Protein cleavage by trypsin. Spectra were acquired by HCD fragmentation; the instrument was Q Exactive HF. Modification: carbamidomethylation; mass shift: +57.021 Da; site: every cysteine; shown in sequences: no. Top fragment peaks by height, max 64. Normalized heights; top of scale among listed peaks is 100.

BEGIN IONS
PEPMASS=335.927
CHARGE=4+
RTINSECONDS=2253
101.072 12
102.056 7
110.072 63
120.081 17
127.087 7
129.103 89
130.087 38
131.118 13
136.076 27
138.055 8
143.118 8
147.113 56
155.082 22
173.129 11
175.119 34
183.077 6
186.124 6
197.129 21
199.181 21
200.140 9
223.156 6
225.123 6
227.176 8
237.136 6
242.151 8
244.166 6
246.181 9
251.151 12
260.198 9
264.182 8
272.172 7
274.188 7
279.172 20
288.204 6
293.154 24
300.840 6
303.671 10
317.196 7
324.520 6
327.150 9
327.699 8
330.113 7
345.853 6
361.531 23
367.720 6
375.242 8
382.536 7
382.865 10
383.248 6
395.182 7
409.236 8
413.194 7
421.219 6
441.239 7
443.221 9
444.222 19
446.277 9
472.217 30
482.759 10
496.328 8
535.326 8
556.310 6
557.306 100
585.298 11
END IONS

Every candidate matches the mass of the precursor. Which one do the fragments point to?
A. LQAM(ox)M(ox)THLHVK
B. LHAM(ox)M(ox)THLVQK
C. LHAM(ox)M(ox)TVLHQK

Choice A, LQAM(ox)M(ox)THLHVK. b and y ions matched in the spectrum: 7 for A, 3 for B and 2 for C.

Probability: 0.99
Assigned peaks: 147.11 y1 +K, 246.18 y2 +V, 496.33 y4 +LH, 317.20 y5(2+) +H, 367.72 y6(2+) +T, 441.24 y7(2+) +M(ox), 242.15 b2 +LQ, 129.10 y1-H2O, 130.09 y1-NH3, 409.24 y7-CH4SO(2+), 225.12 b2-NH3, 101.07 imm Q, 110.07 imm H